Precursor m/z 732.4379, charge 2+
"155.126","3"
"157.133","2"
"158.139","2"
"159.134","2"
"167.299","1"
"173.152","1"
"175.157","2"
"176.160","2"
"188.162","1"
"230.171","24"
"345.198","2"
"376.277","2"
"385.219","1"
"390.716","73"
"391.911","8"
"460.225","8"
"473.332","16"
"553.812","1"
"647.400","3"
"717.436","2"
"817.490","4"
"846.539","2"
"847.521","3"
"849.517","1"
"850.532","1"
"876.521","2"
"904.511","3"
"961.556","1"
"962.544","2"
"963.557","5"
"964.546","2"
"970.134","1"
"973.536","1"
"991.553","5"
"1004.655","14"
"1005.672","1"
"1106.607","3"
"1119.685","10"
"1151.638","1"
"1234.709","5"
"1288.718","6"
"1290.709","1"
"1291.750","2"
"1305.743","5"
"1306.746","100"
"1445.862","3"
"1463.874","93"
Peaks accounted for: 376.277 (y1 +K(tmt)), 473.332 (y2 +P), 647.400 (y4 +SS), 1004.655 (y5 +K(tmt)), 1119.685 (y6 +D), 345.198 (b1 +(tmt)-D), 460.225 (b2 +D), 817.490 (b3 +K(tmt)), 904.511 (b4 +S), 991.553 (b5 +S), 973.536 (b5-H2O), 876.521 (a4), 963.557 (a5), 1463.874 (prec), 230.171 (cleaved tag)
Ranked matches:
- (tmt)-DDK(tmt)SSPK(tmt), probability 99%
PTMs: a TMT 6/10/11-plex tag on the N-terminus, a TMT 6/10/11-plex tag on K3 and a TMT 6/10/11-plex tag on K7
Monoisotopic mass: 1462.8600 Da
Error: +0.9 ppm
Matched intensity: 44%
Cleavages seen: 6 of 6
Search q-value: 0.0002
From protein: Sodium/potassium-transporting ATPase subunit alpha-3 (Atp1a3, Q6PIC6)
Residues: 6-12
Order not fixed by the main ion series: none

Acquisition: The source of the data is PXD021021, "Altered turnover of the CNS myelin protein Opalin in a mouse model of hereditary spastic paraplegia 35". The sample comes from Mus musculus. Sample details: material: brain myelin; mixed conditions: wild type and FA2H knockout at 6, 13 and 17 months. Digested with trypsin. The data come from LTQ Orbitrap Velos. Fragment peaks have been charge-reduced to 1+ wherever their charge could be determined.